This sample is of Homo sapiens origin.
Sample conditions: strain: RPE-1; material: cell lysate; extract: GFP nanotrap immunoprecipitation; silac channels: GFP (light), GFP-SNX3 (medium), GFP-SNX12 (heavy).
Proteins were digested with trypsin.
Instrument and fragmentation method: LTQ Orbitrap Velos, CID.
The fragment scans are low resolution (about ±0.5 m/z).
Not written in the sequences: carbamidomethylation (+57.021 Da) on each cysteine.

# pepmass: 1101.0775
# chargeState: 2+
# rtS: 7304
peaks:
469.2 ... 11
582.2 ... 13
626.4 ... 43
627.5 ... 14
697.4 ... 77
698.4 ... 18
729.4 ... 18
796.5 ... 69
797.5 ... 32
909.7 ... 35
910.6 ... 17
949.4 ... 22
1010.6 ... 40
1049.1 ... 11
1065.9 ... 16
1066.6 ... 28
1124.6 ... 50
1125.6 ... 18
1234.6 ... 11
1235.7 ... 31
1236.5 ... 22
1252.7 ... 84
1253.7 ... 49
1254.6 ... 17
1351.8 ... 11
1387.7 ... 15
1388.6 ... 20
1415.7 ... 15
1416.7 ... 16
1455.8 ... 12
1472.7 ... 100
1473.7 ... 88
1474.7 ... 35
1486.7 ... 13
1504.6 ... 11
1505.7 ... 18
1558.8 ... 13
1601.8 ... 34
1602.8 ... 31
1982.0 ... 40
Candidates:
- ELEDLEGYQNTIVAGSLITK[Label:13C(6)15N(2)] | 99%
Modifications: a heavy SILAC label on K20
Chemical formula: C90[13C]6H157N21[15N]2O35
Calculated monoisotopic mass: 2200.1354 Da
Error: +2.3 ppm
Intensity explained: 86%
Bonds covered: 10 of 19
Taxon: Homo sapiens
Peak assignments: 469.2 b(4)-H2O; 582.2 b(5)-H2O; 626.4 y(6); 627.5 y(6) 13C; 697.4 y(7); 698.4 y(7) 13C; 729.4 b(6); 796.5 y(8); 797.5 y(8) 13C; 909.7 y(9); 910.6 y(9) 13C; 949.4 b(8); 1010.6 y(10); 1124.6 y(11); 1125.6 y(11) 13C; 1234.6 y(12)-H2O; 1235.7 y(12)-NH3; 1236.5 y(12)-NH3 13C; 1252.7 y(12); 1253.7 y(12) 13C; 1387.7 b(12)-H2O; 1388.6 b(12)-NH3; 1415.7 y(13); 1416.7 y(13) 13C; 1455.8 y(14)-NH3; 1472.7 y(14); 1473.7 y(14) 13C; 1486.7 b(13)-H2O; 1504.6 b(13); 1558.8 b(14)-NH3; 1601.8 y(15); 1602.8 y(15) 13C